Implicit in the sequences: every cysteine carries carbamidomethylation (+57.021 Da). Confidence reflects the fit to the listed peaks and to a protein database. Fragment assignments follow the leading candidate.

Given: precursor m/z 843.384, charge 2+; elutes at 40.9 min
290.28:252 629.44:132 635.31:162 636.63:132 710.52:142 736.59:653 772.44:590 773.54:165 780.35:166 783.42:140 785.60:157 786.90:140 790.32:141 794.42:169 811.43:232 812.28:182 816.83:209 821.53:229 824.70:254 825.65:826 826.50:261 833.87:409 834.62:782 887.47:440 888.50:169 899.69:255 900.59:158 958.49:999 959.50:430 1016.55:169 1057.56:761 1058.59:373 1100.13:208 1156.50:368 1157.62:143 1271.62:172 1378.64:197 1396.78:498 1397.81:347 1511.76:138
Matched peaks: {"y2": 290.28, "b6": 629.44, "y5": 635.31, "y11(2+)": 636.63, "b7-18": 710.52, "y13(2+)": 736.59, "y6": 772.44, "y6 M+1": 773.54, "y14(2+)": 786.90, "precursor-18(2+)": 834.62, "y7": 887.47, "y7 M+1": 888.50, "y8": 958.49, "y8 M+1": 959.50, "y9": 1057.56, "y9 M+1": 1058.59, "y10": 1156.50, "y10 M+1": 1157.62, "y11": 1271.62, "b13-18": 1378.64, "b13": 1396.78, "b13 M+1": 1397.81, "b14": 1511.76}
Peptide call: LTAEDVVADHTEDDR (99%)
Mods: none; Matched intensity: 66%; Bonds covered: 11 of 14; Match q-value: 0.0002; Protein: Testis development-related protein (Tdrp, Q8C5P7); Protein positions: 110-124; Order taken from the database: A3-E4, T11-D13

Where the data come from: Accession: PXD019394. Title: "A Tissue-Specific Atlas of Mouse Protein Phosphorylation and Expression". Sample origin: Mus musculus. Sample details: run type: fraction series; material: brain; extract: whole proteome, in-gel tryptic digest; fraction: 11. Digest: trypsin. Fragmentation was carried out by CID, with LTQ Orbitrap as the instrument. MS2 resolution: low (0.5 m/z tolerance).